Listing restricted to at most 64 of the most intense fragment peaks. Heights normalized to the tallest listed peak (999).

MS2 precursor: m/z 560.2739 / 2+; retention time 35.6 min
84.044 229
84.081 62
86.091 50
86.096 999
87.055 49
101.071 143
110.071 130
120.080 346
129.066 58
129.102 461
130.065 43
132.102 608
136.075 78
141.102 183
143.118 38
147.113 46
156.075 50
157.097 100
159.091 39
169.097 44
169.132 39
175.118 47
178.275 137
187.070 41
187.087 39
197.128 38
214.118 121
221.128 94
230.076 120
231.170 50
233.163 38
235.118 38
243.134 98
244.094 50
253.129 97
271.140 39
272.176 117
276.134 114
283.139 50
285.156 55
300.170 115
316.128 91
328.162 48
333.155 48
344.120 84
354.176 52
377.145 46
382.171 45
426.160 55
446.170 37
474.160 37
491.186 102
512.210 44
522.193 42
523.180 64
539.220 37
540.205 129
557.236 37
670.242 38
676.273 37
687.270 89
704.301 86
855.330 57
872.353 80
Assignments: 86.096 -> imm. L/I; 132.102 -> y_1; 129.102 -> internal-GV-CO; 120.080 -> imm. F; 84.044 -> imm. Q-NH3; 101.071 -> imm. Q; 540.205 -> b_6-NH3; 214.118 -> b_3; 230.076 -> internal-ND; 276.134 -> internal-FQ; 491.186 -> internal-NDNF; 157.097 -> internal-GV; 687.270 -> b_7-NH3; 704.301 -> b_7; 344.120 -> internal-NDN; 872.353 -> b_9-NH3; 426.160 -> b_5-NH3; 285.156 -> internal-QGV; 231.170 -> y_2; 87.055 -> a_2; 328.162 -> b_4; 333.155 -> internal-FQG; 377.145 -> internal-DNF; 271.140 -> internal-GVN; 539.220 -> b_6-H2O; 557.236 -> b_6
First choice: GGVNDNFQGVL
Assignment confidence: high
Mods: none
Elemental formula: C48H74N14O17
Calculated monoisotopic mass: 1118.5356 Da
Cleavages seen: 6 of 10
Observed mass: 1118.533 Da
Termini: one end was not made by the enzyme

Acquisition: Species: Homo sapiens. Sample conditions: material: conditioned medium; strain: leader subpopulation. Proteins were digested with trypsin. Acquired on Thermo Orbitrap Fusion Lumos Tribrid with HCD.